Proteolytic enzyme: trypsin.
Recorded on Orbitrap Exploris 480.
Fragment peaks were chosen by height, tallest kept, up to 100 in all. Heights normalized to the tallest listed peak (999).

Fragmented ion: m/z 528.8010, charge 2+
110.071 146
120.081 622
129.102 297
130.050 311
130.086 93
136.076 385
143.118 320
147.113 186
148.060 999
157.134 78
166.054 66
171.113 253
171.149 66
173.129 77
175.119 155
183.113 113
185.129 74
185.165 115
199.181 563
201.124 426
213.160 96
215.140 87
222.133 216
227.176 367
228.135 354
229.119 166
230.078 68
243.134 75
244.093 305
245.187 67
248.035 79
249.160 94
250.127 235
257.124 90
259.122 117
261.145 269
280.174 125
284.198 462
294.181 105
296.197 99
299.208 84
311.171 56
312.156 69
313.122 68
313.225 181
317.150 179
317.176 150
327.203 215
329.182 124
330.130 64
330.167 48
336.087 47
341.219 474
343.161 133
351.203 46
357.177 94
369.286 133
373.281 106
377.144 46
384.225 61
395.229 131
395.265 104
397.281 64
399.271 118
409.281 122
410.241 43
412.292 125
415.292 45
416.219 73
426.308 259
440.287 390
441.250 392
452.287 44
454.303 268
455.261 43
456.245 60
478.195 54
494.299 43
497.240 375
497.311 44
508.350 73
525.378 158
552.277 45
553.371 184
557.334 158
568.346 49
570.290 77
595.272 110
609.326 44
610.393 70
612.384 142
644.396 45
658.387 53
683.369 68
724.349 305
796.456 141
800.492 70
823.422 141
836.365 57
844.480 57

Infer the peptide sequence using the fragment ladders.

The precursor is at m/z 528.8010, its charge is 2+, and its neutral mass is 1055.587 Da.

For the b series, read from the N-terminus and start from a proton (1.007):
b2 227.176: +226.169 = maybe L/I + L/I
b3 284.198: +57.022 = G
b4 341.219: +57.021 = G
b5 454.303: +113.084 = L/I
b6 553.371: +99.068 = V
b7 610.393: +57.022 = G
b? 796.456: +186.063 = possibly W, or A + D, or E + G (order not shown)
From the final b ion to the full peptide (MH+, water subtracted): 242.13 = possibly E + L/I, or K + N (order not shown)

What the steps support is [gap 226.169]GGLVG[gap 186.063][gap 242.13]; they leave the rest open. L stands for leucine or isoleucine, which have the same mass.

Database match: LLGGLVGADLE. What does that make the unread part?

The gap of 226.169 is LL, calculated 226.168.
The gap of 186.063 is AD, calculated 186.064.
The gap of 242.13 is LE, calculated 242.127.
Calculated mass 1055.586 Da; observed 1055.587 Da.

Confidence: 0.99
Identified fragments: y1-H2O at 130.05, y1 at 148.06, a2 at 199.18, b2 at 227.18, LGG internal at 228.14, y2-H2O at 243.13, GAD internal at 244.09, y2 at 261.15, b3 at 284.20, a4 at 313.23, GGLV internal at 327.20, b4 at 341.22, VGAD internal at 343.16, GADL internal at 357.18, a5 at 426.31, b5 at 454.30, a6 at 525.38, b6 at 553.37, b7 at 610.39, b9 at 796.46